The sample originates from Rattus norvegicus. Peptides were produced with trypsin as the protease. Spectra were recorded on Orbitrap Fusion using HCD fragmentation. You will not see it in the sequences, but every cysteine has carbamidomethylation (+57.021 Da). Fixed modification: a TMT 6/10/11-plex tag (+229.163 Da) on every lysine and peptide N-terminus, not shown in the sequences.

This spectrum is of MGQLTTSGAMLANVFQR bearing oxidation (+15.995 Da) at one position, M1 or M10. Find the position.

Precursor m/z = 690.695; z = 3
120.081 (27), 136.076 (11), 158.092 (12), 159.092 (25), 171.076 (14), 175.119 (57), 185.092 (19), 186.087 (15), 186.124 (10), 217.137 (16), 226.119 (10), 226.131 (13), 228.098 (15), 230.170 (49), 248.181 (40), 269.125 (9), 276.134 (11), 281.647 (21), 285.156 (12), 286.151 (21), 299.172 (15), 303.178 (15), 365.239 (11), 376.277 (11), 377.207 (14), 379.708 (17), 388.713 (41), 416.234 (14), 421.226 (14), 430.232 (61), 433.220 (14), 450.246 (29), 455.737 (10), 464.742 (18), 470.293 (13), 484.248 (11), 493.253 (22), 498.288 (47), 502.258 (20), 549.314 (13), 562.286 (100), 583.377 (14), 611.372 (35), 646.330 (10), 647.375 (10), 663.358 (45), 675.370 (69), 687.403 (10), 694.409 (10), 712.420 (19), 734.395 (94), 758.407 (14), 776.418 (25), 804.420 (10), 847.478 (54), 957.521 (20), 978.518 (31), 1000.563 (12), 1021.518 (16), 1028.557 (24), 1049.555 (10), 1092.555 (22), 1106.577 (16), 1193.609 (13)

The residue carrying it is M1: M[Oxidation]GQLTTSGAMLANVFQR. b3 at 562.286, b4 at 675.370 and y8 at 978.518: consistent with M1, not with M10.

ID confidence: firm, 99%
Assignments: 120.081 = imm F, 158.092 = y1-NH3, 175.119 = y1, 186.087 = GQ internal, 230.170 = cleaved tag, 276.134 = FQ internal, 285.156 = ANV internal, 286.151 = y2-NH3, 299.172 = GQL internal, 303.178 = y2, 377.207 = b1, 433.220 = y3-NH3, 450.246 = y3, 498.288 = b3-CH4SO, 549.314 = y4, 562.286 = b3, 611.372 = b4-CH4SO, 646.330 = y5-NH3, 647.375 = a4, 663.358 = y5, 675.370 = b4, 712.420 = b5-CH4SO, 734.395 = y6, 758.407 = b5-H2O, 776.418 = b5, 847.478 = y7, 957.521 = b8-CH4SO, 978.518 = y8, 1021.518 = b8, 1028.557 = b9-CH4SO, 1049.555 = y9, 1092.555 = b9, 1106.577 = y10, 1193.609 = y11